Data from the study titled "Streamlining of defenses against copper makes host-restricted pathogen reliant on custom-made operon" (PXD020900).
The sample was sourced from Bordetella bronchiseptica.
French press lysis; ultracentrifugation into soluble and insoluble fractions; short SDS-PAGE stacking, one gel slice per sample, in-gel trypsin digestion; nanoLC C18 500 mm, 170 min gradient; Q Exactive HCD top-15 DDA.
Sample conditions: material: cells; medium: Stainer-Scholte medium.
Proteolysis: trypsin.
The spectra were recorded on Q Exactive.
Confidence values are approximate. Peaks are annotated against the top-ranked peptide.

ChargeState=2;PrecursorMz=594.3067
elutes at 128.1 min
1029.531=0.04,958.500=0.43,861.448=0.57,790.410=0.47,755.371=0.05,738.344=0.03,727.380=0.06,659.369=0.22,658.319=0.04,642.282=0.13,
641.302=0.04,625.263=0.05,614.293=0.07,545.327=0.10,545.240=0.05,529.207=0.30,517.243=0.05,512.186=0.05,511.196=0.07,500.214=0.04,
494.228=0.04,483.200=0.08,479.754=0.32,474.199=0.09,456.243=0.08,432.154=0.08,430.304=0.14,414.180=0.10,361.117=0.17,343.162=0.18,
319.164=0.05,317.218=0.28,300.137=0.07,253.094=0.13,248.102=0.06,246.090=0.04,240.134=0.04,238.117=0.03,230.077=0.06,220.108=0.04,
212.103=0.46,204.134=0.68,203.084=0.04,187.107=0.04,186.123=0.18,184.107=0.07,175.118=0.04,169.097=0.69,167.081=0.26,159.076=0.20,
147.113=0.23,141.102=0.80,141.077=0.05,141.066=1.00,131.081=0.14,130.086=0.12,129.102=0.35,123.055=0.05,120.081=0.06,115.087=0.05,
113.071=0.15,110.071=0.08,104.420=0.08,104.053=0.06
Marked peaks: 104.053 imm. M | 129.102 y(1)-H2O | 130.086 y(1)-NH3 | 131.081 a(2) | 141.066 b(2)-H2O | 141.102 internal AP-CO | 147.113 y(1) | 159.076 b(2) | 169.097 internal AP | 186.123 y(2)-H2O | 187.107 y(2)-NH3 | 203.084 internal AM | 204.134 y(2) | 212.103 b(3)-H2O | 230.077 internal ND | 240.134 internal APA | 246.090 internal MN | 300.137 internal PAM | 317.218 y(3) | 343.162 internal NDL | 361.117 internal MND | 414.180 internal PAMN | 430.304 y(4) | 432.154 internal AMND | 456.243 internal NDLL | 474.199 internal MNDL | 479.754 y(9)(2+) | 529.207 internal PAMND | 545.327 y(5) | 659.369 y(6) | 790.410 y(7) | 861.448 y(8) | 958.500 y(9) | 1029.531 y(10)
Leading candidate: GTAPAMNDLLGK
Confidence: 0.99
Other candidates: n/a
Chemical formula: C50H86N14O17S
Share of listed intensity explained: 81%
Bond coverage: 10 of 11
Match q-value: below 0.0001
Source protein: Tripartite tricarboxylate transporter family receptor (L490_3794, A0ABR4RB56)
Position in protein: 186-197